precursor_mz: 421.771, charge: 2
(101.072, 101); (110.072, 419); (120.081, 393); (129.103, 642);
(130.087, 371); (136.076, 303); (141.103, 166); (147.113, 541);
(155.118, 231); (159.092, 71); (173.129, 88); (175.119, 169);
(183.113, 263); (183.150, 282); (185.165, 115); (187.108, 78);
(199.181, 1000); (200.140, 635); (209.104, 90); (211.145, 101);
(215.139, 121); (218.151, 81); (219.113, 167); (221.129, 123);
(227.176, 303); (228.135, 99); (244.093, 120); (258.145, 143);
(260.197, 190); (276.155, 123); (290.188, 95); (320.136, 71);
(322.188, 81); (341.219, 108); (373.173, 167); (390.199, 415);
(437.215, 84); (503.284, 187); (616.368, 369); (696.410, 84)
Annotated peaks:
147.113 y1 +K
276.155 y2 +E
390.199 y3 +N
503.284 y4 +I
616.368 y5 +L
227.176 b2 +LI
129.103 y1-H2O
130.087 y1-NH3
258.145 y2-H2O
373.173 y3-NH3
199.181 a2
341.219 internal-LIN
Possible peptides:
  LILINEK | 99%
PTMs: none
Molecular formula: C39H71N9O11
Calculated monoisotopic mass: 841.5273 Da
Explained intensity: 48%
Bond coverage: 5 of 6
From protein: ATP-dependent 6-phosphofructokinase (emp-3, Q7SI23)
Position in protein: 689-695
Neutral mass: 841.527 Da

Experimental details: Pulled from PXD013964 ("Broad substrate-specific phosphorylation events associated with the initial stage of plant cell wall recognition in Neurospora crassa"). The material is from Neurospora crassa. The sample: strain: FGSC 2489; genotype: wild type; medium: Vogel's salts, pre-grown on 2% sucrose; treatment: cellobiose; dose: 0.5%; time: 2 minute. The peptides result from digestion with trypsin. Tandem mass spectra were obtained on Q Exactive.